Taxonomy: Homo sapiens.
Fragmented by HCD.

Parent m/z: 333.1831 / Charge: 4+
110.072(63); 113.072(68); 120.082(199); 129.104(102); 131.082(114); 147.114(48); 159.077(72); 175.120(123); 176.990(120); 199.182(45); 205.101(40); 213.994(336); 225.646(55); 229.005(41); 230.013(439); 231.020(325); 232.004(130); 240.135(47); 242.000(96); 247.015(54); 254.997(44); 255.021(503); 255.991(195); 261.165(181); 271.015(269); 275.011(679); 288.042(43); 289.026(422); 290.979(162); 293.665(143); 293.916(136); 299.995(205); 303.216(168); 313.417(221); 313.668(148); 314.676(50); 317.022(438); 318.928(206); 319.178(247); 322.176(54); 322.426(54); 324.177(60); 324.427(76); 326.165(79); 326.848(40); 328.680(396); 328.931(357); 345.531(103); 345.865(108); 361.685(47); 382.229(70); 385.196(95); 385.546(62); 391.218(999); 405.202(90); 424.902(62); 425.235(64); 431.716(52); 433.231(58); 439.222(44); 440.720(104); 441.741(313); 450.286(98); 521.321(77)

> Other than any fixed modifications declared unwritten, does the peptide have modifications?
None to report.

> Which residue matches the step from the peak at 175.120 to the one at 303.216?
Taking the difference yields 128.096, in agreement with lysine (K), residue mass 128.095.

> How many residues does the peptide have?
11 residues in total.

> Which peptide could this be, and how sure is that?
1. GTHRDLEAFKR	0.99

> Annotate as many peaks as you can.
  175.120 y1
  303.216 y2
  450.286 y3
  225.646 y3 2+
  521.321 y4
  261.165 y4 2+
  382.229 y6 2+
  345.531 y8 3+
  391.218 y9 3+
  293.665 y9 4+
  424.902 y10 3+
  318.928 y10 4+
  159.077 b2
  405.202 b7 2+
  440.720 b8 2+
  431.716 b8-H2O 2+
  131.082 a2
  328.680 parent-H2O 4+
  110.072 immonium H
  120.082 immonium F
  293.916 y9 4+ 13C
  319.178 y10 4+ 13C
  328.931 parent-H2O 4+ 13C
  345.865 y8 3+ 13C
  425.235 y10 3+ 13C